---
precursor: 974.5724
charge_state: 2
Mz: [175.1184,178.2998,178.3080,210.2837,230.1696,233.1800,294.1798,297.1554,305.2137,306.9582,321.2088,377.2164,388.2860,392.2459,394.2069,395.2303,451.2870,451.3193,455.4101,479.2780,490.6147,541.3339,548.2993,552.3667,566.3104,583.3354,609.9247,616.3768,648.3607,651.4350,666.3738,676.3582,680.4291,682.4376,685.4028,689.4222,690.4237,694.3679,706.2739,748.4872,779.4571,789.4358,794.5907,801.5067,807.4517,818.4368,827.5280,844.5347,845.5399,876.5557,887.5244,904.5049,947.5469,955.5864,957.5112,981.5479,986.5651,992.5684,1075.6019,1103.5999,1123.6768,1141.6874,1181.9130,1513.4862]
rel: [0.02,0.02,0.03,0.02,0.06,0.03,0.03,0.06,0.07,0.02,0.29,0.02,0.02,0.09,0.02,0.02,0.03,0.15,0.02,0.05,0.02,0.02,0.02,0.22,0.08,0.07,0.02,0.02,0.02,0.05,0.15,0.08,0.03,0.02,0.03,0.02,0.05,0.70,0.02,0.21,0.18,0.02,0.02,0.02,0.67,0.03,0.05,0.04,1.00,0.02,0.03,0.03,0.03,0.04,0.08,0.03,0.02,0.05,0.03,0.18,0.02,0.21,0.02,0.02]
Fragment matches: 294.1798 -> int PPV, 297.1554 -> int PAQ, 305.2137 -> intact tag, 392.2459 -> b1, 394.2069 -> int PAQP, 395.2303 -> int PPVT, 451.2870 -> a2, 451.3193 -> y1, 479.2780 -> b2, 548.2993 -> b3-H2O, 552.3667 -> y2, 566.3104 -> b3, 651.4350 -> y3, 666.3738 -> a4, 676.3582 -> b4-H2O, 694.3679 -> b4, 748.4872 -> y4, 779.4571 -> a5, 789.4358 -> b5-H2O, 807.4517 -> b5, 827.5280 -> y5-H2O, 845.5399 -> y5, 904.5049 -> b6, 955.5864 -> y6-H2O, 1075.6019 -> a8, 1103.5999 -> b8, 1123.6768 -> y8-H2O, 1141.6874 -> y8
Call: (+304.21)-SSSQIPAQPPVTK(+304.21) (confident, 99%)
Molecular formula: C74[13C]14H148N18[15N]4O26 | Monoisotopic mass: 1947.1286 Da | Matched intensity: 78% | Backbone bonds with an ion: 11 of 12 | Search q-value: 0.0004 | From protein: Protein PRRC2C (Prrc2c, Q3TLH4) | Position in protein: 376-388 | Protein's organism: Mus musculus | Order not shown by the fragments: A7-Q8

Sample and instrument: Biological source: Mus musculus. Sample details: strain: C57BL/6J; genotype: wild type; mixed in run: ages 6, 15, 24 and 30 months. The proteins underwent trypsin digestion. Instrument for these spectra: Orbitrap Fusion Lumos.